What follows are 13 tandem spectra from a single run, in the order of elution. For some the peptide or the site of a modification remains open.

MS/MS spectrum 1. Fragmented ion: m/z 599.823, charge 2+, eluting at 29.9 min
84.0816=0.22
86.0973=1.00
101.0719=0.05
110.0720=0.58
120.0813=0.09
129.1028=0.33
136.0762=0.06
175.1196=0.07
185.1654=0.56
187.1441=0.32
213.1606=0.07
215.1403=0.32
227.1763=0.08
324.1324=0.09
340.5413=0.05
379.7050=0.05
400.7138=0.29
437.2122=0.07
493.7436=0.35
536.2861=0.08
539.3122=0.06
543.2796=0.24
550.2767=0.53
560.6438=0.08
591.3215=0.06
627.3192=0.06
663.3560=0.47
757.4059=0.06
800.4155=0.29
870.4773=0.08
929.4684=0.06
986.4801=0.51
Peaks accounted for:
m/z 86.0973: Imm-L/I
m/z 110.0720: Imm-H
m/z 120.0813: Imm-F
m/z 175.1196: y1
m/z 185.1654: a2
m/z 213.1606: b2
m/z 324.1324: internal GEH
m/z 400.7138: y6^2
m/z 493.7436: y8^2
m/z 536.2861: b5
m/z 543.2796: y9^2
m/z 550.2767: y4
m/z 663.3560: y5
m/z 800.4155: y6
m/z 929.4684: y7
m/z 986.4801: y8
Candidates:
#1 LVGEHLFNNR (very high)
Formula: C53H83N17O15
Calculated monoisotopic mass: 1197.6255 Da

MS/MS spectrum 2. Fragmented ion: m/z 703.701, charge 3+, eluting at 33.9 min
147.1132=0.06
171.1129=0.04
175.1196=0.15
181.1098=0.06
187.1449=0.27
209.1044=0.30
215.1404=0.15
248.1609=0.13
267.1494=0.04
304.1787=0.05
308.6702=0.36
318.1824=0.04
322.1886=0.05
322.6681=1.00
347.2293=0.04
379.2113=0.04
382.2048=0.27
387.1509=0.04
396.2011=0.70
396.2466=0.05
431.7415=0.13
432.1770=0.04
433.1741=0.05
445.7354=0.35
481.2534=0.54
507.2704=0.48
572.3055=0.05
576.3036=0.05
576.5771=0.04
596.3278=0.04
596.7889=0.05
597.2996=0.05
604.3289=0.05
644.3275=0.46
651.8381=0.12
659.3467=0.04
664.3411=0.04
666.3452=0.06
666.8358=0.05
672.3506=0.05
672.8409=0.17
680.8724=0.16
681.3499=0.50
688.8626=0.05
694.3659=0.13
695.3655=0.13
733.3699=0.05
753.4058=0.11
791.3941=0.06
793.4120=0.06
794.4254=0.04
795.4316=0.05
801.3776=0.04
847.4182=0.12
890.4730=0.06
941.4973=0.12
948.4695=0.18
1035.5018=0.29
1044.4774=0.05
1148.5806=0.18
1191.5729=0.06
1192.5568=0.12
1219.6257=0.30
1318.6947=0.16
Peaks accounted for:
m/z 147.1132: y1
m/z 171.1129: internal IG
m/z 181.1098: a2
m/z 209.1044: b2
m/z 248.1609: y2
m/z 304.1787: b3-H2O
m/z 318.1824: internal FVA
m/z 322.1886: b3
m/z 322.6681: b6^2
m/z 347.2293: y3
m/z 379.2113: b4
m/z 387.1509: internal EQE
m/z 396.2011: b7^2
m/z 432.1770: internal STNE
m/z 445.7354: b8^2
m/z 481.2534: b9^2
m/z 507.2704: b5
m/z 572.3055: b11-H2O^2
m/z 604.3289: y5
m/z 644.3275: b6
m/z 688.8626: b13^2
m/z 733.3699: y6
m/z 791.3941: b7
m/z 793.4120: y14-NH3^2
m/z 847.4182: y7
m/z 890.4730: b8
m/z 948.4695: y8
m/z 1035.5018: y9
m/z 1148.5806: y10
m/z 1219.6257: y11
m/z 1318.6947: y12
Candidates:
#1 HAIGQHFVALSTNEQEVTK (very high)
Formula: C92H145N27O30
Calculated monoisotopic mass: 2108.0651 Da

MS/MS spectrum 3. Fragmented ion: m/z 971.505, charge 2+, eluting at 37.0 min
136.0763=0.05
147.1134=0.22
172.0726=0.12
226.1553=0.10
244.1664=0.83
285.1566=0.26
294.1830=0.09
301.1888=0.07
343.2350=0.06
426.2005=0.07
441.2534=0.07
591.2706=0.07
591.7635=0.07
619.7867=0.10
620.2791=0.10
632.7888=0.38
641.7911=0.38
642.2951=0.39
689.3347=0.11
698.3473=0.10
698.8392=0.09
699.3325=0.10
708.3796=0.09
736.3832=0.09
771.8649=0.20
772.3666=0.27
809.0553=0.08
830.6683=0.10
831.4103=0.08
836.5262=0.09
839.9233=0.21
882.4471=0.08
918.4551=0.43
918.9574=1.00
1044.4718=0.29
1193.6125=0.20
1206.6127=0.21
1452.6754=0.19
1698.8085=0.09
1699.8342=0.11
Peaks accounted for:
m/z 136.0763: Imm-Y
m/z 147.1134: y1
m/z 172.0726: b2
m/z 226.1553: y2-H2O
m/z 244.1664: y2
m/z 285.1566: b3
m/z 343.2350: y3
m/z 426.2005: internal PAQE
m/z 708.3796: a7
m/z 736.3832: b7
m/z 1206.6127: y10
m/z 1452.6754: b13
m/z 1698.8085: b15
Candidates:
#1 GNIVQSHPAQEYQFVPK (high)
Formula: C88H132N24O26
Calculated monoisotopic mass: 1940.9745 Da

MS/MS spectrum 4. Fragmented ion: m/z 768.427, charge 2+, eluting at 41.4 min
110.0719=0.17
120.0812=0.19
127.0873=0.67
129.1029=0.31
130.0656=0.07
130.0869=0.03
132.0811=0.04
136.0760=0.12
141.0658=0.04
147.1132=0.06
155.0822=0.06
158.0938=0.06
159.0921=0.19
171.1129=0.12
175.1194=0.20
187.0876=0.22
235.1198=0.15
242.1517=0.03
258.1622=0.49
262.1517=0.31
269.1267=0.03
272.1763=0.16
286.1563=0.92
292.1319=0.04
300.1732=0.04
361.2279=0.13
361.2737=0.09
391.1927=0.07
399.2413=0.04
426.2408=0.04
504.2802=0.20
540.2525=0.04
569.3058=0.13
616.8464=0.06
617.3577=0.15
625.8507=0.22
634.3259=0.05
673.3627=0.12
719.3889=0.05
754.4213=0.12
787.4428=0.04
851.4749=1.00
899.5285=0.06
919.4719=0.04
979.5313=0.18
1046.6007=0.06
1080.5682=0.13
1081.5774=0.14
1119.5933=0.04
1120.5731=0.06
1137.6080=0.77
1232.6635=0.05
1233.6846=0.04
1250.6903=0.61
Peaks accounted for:
m/z 110.0719: Imm-H
m/z 158.0938: y1-NH3
m/z 159.0921: Imm-W
m/z 171.1129: internal IG
m/z 175.1194: y1
m/z 235.1198: internal PH
m/z 258.1622: a2
m/z 262.1517: y2
m/z 272.1763: internal WI-CO
m/z 286.1563: b2
m/z 300.1732: internal WI
m/z 391.1927: y3
m/z 399.2413: b3
m/z 426.2408: y7^2
m/z 504.2802: y4
m/z 569.3058: y10^2
m/z 616.8464: y11-H2O^2
m/z 617.3577: y5
m/z 625.8507: y11^2
m/z 754.4213: y6
m/z 851.4749: y7
m/z 919.4719: b8
m/z 979.5313: y8
m/z 1080.5682: y9
m/z 1081.5774: y9 isotope
m/z 1119.5933: y10-H2O
m/z 1120.5731: y10-NH3
m/z 1137.6080: y10
m/z 1232.6635: y11-H2O
m/z 1250.6903: y11
Candidates:
#1 VWIGTQPHILESR (very high)
Formula: C70H110N20O19
Calculated monoisotopic mass: 1534.8256 Da

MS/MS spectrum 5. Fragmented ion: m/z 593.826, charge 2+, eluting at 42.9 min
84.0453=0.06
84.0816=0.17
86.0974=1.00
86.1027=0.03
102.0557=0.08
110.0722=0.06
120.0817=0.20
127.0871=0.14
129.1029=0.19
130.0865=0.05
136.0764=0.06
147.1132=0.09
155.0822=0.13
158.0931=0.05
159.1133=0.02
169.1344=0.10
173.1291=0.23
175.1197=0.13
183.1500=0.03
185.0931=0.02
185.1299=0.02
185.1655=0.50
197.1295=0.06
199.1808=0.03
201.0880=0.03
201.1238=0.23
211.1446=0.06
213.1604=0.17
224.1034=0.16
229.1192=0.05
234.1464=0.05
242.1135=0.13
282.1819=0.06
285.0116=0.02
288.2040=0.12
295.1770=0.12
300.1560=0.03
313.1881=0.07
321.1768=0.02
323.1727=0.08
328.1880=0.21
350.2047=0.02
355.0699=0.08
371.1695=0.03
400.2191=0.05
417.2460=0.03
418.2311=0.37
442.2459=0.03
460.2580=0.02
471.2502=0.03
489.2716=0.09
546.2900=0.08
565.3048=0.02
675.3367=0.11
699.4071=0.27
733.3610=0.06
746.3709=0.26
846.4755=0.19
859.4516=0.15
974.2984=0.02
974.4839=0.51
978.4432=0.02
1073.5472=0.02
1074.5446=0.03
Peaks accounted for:
m/z 84.0453: Imm-E-H2O
m/z 86.0974: Imm-L/I
m/z 102.0557: Imm-E
m/z 158.0931: y1-NH3
m/z 175.1197: y1
m/z 185.1299: internal LA
m/z 185.1655: a2
m/z 201.0880: internal AE
m/z 201.1238: internal DL-CO
m/z 213.1604: b2
m/z 229.1192: internal DL
m/z 288.2040: y2
m/z 300.1560: internal DLA
m/z 328.1880: b3
m/z 400.2191: y3-NH3
m/z 417.2460: y3
m/z 546.2900: y4
m/z 675.3367: y5
m/z 746.3709: y6
m/z 859.4516: y7
m/z 974.4839: y8
m/z 1073.5472: y9
Candidates:
#1 LVDLAEEEIR (very high)
Formula: C51H87N13O19
Calculated monoisotopic mass: 1185.6241 Da

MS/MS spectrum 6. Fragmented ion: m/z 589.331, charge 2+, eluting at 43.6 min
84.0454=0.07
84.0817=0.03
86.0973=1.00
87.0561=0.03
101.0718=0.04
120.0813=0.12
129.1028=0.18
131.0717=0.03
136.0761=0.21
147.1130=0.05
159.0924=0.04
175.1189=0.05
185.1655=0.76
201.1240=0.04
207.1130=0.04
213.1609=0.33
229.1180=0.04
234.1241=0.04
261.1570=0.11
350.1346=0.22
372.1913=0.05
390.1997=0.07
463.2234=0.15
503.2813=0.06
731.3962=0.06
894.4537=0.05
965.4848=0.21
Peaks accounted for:
m/z 84.0454: Imm-E-H2O
m/z 84.0817: Imm-K-NH3
m/z 86.0973: Imm-L/I
m/z 87.0561: Imm-N
m/z 129.1028: y1-H2O
m/z 136.0761: Imm-Y
m/z 147.1130: y1
m/z 185.1655: a2
m/z 201.1240: internal DI-CO
m/z 213.1609: b2
m/z 229.1180: internal DI
m/z 261.1570: y2
m/z 350.1346: internal AYD
m/z 372.1913: y3-H2O
m/z 390.1997: y3
m/z 463.2234: internal IAYD
m/z 503.2813: y4
m/z 731.3962: y6
m/z 894.4537: y7
m/z 965.4848: y8
Candidates:
#1 VIAYDIIENK (very high)
Formula: C54H88N12O17
Calculated monoisotopic mass: 1176.6390 Da

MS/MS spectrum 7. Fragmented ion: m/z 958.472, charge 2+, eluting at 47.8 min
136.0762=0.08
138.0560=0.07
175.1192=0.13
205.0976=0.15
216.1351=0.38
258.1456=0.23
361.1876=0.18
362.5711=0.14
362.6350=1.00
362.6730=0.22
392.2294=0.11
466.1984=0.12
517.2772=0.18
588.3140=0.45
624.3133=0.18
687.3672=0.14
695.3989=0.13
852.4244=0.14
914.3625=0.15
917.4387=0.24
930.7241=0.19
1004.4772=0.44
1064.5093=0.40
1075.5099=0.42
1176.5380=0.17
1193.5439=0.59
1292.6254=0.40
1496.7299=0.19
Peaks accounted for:
m/z 205.0976: internal GF
m/z 216.1351: b2
m/z 258.1456: y2-NH3
m/z 517.2772: y4
m/z 588.3140: y5
m/z 624.3133: b6
m/z 687.3672: y6
m/z 852.4244: b8
m/z 917.4387: y8
m/z 1064.5093: y9
m/z 1176.5380: y10-NH3
m/z 1193.5439: y10
m/z 1292.6254: y11
m/z 1496.7299: y13
Candidates:
#1 SKGFGFVEFDDVANQQK (very high)
Formula: C86H126N22O28
Calculated monoisotopic mass: 1914.9112 Da

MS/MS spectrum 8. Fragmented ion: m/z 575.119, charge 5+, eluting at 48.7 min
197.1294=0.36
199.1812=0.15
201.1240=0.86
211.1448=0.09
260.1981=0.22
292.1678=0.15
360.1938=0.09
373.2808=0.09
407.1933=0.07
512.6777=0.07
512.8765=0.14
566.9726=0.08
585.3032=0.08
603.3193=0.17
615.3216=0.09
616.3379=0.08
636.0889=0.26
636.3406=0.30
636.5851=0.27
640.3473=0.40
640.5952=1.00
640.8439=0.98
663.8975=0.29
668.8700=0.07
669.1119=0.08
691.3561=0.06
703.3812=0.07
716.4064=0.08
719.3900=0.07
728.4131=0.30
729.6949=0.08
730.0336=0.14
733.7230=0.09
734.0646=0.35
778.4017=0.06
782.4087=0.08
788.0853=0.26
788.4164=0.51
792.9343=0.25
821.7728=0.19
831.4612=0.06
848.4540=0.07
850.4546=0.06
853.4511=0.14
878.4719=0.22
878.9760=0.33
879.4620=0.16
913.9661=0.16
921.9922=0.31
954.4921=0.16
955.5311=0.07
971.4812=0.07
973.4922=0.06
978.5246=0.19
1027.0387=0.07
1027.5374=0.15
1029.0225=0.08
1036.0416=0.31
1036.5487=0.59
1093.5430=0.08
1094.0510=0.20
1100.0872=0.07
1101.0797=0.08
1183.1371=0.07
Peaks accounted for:
m/z 201.1240: b2
m/z 260.1981: y2
m/z 360.1938: internal PVY
m/z 373.2808: y3
m/z 407.1933: internal YKD
m/z 566.9726: y14^3
m/z 603.3193: internal PVYKD
m/z 663.8975: y11^2
m/z 728.4131: y12^2
m/z 733.7230: y19^3
m/z 788.0853: y20^3
m/z 788.4164: y20^3 isotope
m/z 792.9343: y13^2
m/z 853.4511: y22^3
m/z 878.4719: y15^2
m/z 878.9760: y15^2 isotope
m/z 921.9922: y16^2
m/z 978.5246: y17^2
m/z 1027.0387: y18-H2O^2
m/z 1027.5374: y18-NH3^2
m/z 1036.0416: y18^2
m/z 1036.5487: y18^2 isotope
m/z 1100.0872: y19^2
Candidates:
#1 SLLPVYKDLSGNEESKRPENLEILK (very high)
Formula: C127H211N33O42
Calculated monoisotopic mass: 2870.5389 Da

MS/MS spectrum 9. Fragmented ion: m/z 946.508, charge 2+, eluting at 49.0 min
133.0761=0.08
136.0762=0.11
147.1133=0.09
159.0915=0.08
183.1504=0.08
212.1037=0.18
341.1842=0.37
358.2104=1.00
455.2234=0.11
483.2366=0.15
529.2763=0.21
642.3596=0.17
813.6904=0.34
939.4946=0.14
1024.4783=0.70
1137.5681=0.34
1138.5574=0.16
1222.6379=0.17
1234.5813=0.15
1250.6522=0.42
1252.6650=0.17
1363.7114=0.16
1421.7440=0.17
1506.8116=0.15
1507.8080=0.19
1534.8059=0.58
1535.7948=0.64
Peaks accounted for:
m/z 136.0762: Imm-Y
m/z 147.1133: y1
m/z 212.1037: internal NP
m/z 341.1842: y3-NH3
m/z 358.2104: y3
m/z 455.2234: y4-NH3
m/z 483.2366: b3
m/z 529.2763: y5
m/z 642.3596: y6
m/z 1024.4783: b8
m/z 1137.5681: b9
m/z 1250.6522: b10
m/z 1506.8116: a13
m/z 1507.8080: a13 isotope
m/z 1534.8059: b13
Candidates:
#1 YYRPTEVDLLLGNPNK (high)
Formula: C86H134N22O26
Calculated monoisotopic mass: 1890.9840 Da

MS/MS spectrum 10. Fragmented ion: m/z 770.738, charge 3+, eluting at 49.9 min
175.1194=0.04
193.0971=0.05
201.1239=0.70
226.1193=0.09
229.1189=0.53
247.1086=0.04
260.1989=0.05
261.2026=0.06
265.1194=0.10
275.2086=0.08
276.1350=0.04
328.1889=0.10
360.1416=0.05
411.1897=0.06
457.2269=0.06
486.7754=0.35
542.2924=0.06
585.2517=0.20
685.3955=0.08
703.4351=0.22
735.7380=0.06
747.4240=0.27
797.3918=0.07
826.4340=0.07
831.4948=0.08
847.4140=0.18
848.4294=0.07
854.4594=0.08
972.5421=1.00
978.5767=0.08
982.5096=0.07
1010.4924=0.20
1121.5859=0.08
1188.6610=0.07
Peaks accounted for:
m/z 201.1239: a2
m/z 226.1193: internal QP
m/z 229.1189: b2
m/z 275.2086: y2
m/z 328.1889: b3
m/z 360.1416: internal TEE
m/z 457.2269: b4
m/z 486.7754: y8^2
m/z 542.2924: y9-NH3^2
m/z 585.2517: internal PQTEE
m/z 747.4240: y6
m/z 847.4140: b7
m/z 972.5421: y8
m/z 1010.4924: b8
Candidates:
#1 DLVEFKDYLSQPQTEEIKK (high)
Formula: C104H164N24O35
Calculated monoisotopic mass: 2309.1791 Da

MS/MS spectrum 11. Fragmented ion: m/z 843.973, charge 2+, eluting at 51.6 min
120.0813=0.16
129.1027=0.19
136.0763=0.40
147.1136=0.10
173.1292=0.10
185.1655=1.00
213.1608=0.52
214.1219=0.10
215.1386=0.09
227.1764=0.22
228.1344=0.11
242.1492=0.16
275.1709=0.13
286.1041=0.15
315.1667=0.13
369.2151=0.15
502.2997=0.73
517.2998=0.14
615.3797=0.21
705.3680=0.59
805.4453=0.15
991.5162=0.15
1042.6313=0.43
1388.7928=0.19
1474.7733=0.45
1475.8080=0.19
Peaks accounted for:
m/z 129.1027: y1-H2O
m/z 147.1136: y1
m/z 185.1655: a2
m/z 213.1608: b2
m/z 227.1764: internal LI
m/z 228.1344: internal IN
m/z 242.1492: internal LQ
m/z 275.1709: y2
m/z 315.1667: internal SIN
m/z 369.2151: b4-H2O
m/z 502.2997: y4
m/z 615.3797: y5
m/z 1042.6313: y9
m/z 1474.7733: y13
Candidates:
#1 VISSEESINLINLQK (high)
Formula: C73H127N19O26
Calculated monoisotopic mass: 1685.9200 Da

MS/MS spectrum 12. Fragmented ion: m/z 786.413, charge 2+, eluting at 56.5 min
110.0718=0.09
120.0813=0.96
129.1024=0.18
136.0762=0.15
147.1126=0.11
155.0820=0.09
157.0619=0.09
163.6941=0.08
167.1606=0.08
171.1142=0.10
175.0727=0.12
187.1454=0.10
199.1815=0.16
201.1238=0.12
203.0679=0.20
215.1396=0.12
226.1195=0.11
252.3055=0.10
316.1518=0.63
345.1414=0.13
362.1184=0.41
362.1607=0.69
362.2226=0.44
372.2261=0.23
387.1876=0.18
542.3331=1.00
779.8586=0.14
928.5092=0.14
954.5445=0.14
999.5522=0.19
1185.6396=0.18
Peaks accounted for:
m/z 129.1024: y1-H2O
m/z 147.1126: y1
m/z 175.0727: a2
m/z 203.0679: b2
m/z 316.1518: b3
m/z 345.1414: internal TQD
m/z 387.1876: b4
m/z 542.3331: y5
m/z 999.5522: y9
m/z 1185.6396: y10
Candidates:
#1 SDIAWTQDLPGLQK (high)
Formula: C70H110N18O23
Calculated monoisotopic mass: 1570.7991 Da

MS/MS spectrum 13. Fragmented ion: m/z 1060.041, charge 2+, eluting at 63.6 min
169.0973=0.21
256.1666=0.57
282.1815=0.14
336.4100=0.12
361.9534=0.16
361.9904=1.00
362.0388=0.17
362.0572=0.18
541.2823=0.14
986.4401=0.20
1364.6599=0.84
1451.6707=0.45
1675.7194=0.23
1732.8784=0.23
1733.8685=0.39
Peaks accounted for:
m/z 169.0973: internal PA
m/z 256.1666: b3
m/z 282.1815: internal PAL
m/z 1364.6599: y13
m/z 1451.6707: y14
m/z 1732.8784: y17
m/z 1733.8685: y17 isotope
Candidates:
#1 VVGMPALSPSMETGGIASWTK (low)

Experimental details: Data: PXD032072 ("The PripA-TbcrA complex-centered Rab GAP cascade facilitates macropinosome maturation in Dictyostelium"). Species sampled: Dictyostelium discoideum. Digestion protease: trypsin. The fragmentation method was HCD, and the measurements were made on Q Exactive.